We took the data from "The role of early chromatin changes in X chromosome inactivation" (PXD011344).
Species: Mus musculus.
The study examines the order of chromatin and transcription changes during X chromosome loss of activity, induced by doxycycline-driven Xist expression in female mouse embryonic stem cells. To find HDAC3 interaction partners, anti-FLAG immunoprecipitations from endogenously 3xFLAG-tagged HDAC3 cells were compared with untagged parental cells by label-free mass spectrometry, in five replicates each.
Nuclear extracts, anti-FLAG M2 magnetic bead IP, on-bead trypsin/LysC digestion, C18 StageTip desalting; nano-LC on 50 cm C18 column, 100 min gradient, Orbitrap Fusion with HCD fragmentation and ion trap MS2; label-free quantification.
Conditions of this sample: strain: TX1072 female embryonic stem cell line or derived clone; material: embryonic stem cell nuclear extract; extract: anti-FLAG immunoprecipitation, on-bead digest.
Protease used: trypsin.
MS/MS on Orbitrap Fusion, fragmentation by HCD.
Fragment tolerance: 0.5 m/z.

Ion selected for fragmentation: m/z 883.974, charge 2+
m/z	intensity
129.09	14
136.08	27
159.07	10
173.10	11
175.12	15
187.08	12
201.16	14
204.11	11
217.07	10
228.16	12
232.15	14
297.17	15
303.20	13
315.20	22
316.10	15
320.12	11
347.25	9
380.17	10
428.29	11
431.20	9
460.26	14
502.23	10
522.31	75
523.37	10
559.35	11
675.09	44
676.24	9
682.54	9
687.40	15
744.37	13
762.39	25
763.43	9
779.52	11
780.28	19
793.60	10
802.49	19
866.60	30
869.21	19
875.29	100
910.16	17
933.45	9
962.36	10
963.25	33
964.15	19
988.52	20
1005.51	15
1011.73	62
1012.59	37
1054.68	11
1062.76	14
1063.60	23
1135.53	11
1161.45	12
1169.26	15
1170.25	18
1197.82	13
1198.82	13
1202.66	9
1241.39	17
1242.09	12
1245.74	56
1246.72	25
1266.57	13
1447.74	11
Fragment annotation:
prec-18^2: 875.29
b4: 522.31
y13: 1245.74
y8: 762.39
y13 13C: 1246.72
y10: 988.52
y16^2: 802.49
b9: 1005.51
y7-18: 687.40
y1: 175.12
y2: 232.15
y8-18: 744.37
b2-17: 303.20
b2: 320.12
y15: 1447.74
b4 13C: 523.37
y5-17: 502.23
y8 13C: 763.43
Proposed sequence: YRSDGSLLLGVSSLSGR
Assignment confidence: 0.99
Also possible: none
Modified residues: none
Monoisotopic mass: 1765.9323 Da
Matched intensity: 38%
Cleavages seen: 7 of 16
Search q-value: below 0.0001
Protein: Methylosome protein WDR77 (Wdr77, Q99J09)
Location: 36-52
Protein's organism: Mus musculus
Neutral mass: 1765.933 Da